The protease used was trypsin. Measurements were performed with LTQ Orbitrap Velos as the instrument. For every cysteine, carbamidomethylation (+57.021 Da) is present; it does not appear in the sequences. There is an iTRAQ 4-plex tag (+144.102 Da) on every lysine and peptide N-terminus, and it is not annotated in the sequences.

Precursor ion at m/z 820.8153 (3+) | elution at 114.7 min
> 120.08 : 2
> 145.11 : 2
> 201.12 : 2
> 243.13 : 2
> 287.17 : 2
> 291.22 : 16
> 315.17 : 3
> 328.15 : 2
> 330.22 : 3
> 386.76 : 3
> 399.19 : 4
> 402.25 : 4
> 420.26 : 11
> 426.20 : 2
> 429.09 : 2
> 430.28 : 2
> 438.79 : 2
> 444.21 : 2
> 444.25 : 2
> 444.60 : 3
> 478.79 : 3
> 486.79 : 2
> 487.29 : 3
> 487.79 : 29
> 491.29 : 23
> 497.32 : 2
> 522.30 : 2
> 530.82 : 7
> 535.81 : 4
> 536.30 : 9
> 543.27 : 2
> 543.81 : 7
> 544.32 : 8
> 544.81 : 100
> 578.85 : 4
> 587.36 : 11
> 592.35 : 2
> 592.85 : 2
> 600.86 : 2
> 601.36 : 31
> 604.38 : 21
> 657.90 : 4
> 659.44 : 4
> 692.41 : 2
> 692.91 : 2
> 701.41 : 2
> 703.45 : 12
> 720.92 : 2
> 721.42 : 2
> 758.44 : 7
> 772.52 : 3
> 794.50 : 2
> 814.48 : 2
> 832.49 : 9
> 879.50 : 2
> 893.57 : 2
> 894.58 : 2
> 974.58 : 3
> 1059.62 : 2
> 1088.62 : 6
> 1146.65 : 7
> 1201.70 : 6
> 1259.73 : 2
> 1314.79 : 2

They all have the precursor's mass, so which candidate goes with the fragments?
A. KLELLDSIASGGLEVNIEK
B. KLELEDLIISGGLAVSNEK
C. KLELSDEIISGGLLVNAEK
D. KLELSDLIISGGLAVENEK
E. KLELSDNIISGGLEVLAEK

E = KLELSDNIISGGLEVLAEK. The b and y ion matches total 8 for A, 6 for B, 10 for C, 12 for D and 25 for E.

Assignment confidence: high
Matched peaks: whole tag (145.11); internal LS (201.12); internal LE (243.13); y1 (291.22); internal ISGG (315.17); b3 2+ (330.22); b4 2+ (386.76); y2-H2O (402.25); y2 (420.26); b5 2+ (430.28); b6-H2O 2+ (478.79); b6 2+ (487.79); y3 (491.29); b7-H2O 2+ (535.81); b7-NH3 2+ (536.30); b7 2+ (544.81); y4-NH3 (587.36); b8-H2O 2+ (592.35); b8-NH3 2+ (592.85); b8 2+ (601.36); y4 (604.38); b9 2+ (657.90); b3 (659.44); b10-H2O 2+ (692.41); b10-H2O 2+ M+1 (692.91); b10 2+ (701.41); y5 (703.45); b11-H2O 2+ (720.92); b11-H2O 2+ M+1 (721.42); b12 2+ (758.44); b4 (772.52); y6-H2O (814.48); y6 (832.49); b14 2+ (879.50); b6 (974.58); y9 (1059.62); b7 (1088.62); y10 (1146.65); b8 (1201.70); y11 (1259.73); b9 (1314.79)